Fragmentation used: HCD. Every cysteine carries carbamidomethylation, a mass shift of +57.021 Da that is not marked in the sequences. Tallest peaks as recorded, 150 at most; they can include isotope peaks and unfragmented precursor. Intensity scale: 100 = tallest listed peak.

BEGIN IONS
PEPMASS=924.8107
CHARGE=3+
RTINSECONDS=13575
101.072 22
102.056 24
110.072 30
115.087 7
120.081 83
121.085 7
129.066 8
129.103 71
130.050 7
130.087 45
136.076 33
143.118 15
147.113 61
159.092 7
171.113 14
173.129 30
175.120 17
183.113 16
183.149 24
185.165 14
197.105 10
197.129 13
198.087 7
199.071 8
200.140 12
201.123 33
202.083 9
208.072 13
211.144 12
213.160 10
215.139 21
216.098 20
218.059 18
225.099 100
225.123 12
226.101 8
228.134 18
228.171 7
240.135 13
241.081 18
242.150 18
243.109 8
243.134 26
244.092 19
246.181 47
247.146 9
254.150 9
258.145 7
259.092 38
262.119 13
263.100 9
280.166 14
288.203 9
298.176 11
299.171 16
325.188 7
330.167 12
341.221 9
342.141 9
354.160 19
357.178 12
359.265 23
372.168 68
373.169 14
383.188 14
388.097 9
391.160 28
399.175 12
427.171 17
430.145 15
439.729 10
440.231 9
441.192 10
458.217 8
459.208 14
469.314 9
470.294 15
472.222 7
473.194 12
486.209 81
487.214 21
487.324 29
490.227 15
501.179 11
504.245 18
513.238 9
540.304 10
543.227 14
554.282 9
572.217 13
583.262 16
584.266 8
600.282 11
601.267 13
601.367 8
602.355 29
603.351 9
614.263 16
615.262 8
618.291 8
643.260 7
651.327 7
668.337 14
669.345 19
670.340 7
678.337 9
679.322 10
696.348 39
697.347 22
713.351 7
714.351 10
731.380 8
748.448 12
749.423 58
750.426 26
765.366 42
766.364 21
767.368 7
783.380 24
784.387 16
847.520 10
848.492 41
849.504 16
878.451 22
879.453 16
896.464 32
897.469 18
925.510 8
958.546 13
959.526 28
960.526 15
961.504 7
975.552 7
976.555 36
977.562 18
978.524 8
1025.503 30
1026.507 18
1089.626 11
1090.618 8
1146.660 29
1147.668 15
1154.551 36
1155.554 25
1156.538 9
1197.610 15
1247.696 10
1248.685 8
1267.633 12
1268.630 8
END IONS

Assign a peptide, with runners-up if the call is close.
{"SHFNPLSLEELGSNTGIQVFN[Deamidated]QIVK": 0.99}

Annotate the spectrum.
147.113 → y1
246.181 → y2
359.265 → y3
487.324 → y4
602.355 → y5
749.423 → y6
848.492 → y7
976.555 → y8
1089.626 → y9
1146.660 → y10
1247.696 → y11
225.099 → b2
372.168 → b3
486.209 → b4
583.262 → b5
696.348 → b6
783.380 → b7
896.464 → b8
1025.503 → b9
1154.551 → b10
1267.633 → b11
129.103 → y1-H2O
130.087 → y1-NH3
228.171 → y2-H2O
469.314 → y4-H2O
470.294 → y4-NH3
959.526 → y8-NH3
354.160 → b3-H2O
678.337 → b6-H2O
679.322 → b6-NH3
765.366 → b7-H2O
383.188 → b7-H2O++
878.451 → b8-H2O
439.729 → b8-H2O++
504.245 → b9-H2O++
197.105 → a2
458.217 → a4
143.118 → internal LG-CO
171.113 → internal LG
173.129 → internal LS-CO
183.113 → internal LS-H2O
183.149 → internal PL-CO
185.165 → internal IV-CO
198.087 → internal NT-H2O
200.140 → internal QV-CO
201.123 → internal LS
202.083 → internal SN
211.144 → internal PL
213.160 → internal IV
215.139 → internal LE-CO
216.098 → internal NT
225.123 → internal LE-H2O
228.134 → internal QV
240.135 → internal LGS-H2O
241.081 → internal EE-H2O
242.150 → internal IQ
243.134 → internal LE
244.092 → internal N[Deamidated]Q
247.146 → internal VF
258.145 → internal LGS
259.092 → internal EE
262.119 → internal FN
280.166 → internal PLS-H2O
298.176 → internal PLS
299.171 → internal GIQ
325.188 → internal NPL
330.167 → internal SLE
341.221 → internal IQV
357.178 → internal N[Deamidated]QI
391.160 → internal FN[Deamidated]Q
399.175 → internal HFN
459.208 → internal SLEE
490.227 → internal QVFN[Deamidated]
540.304 → internal PLSLE
669.345 → internal PLSLEE
101.072 → immonium Q
102.056 → immonium E
110.072 → immonium H
120.081 → immonium F
121.085 → immonium F isotope
226.101 → b2 isotope
373.169 → b3 isotope
440.231 → b8-H2O++ isotope
487.214 → b4 isotope
584.266 → b5 isotope
697.347 → b6 isotope
750.426 → y6 isotope
766.364 → b7-H2O isotope
767.368 → b7-H2O 2nd isotope
784.387 → b7 isotope
879.453 → b8-H2O isotope
897.469 → b8 isotope
960.526 → y8-NH3 isotope
977.562 → y8 isotope
1026.507 → b9 isotope
1147.668 → y10 isotope
1155.554 → b10 isotope
1268.630 → b11 isotope

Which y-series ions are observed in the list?
y1, y2, y3, y4, y5, y6, y7, y8, y9, y10 and y11.

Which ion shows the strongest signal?
m/z 225.099 is labelled b2, which refers to the first 2 residues (SH), charge 1+.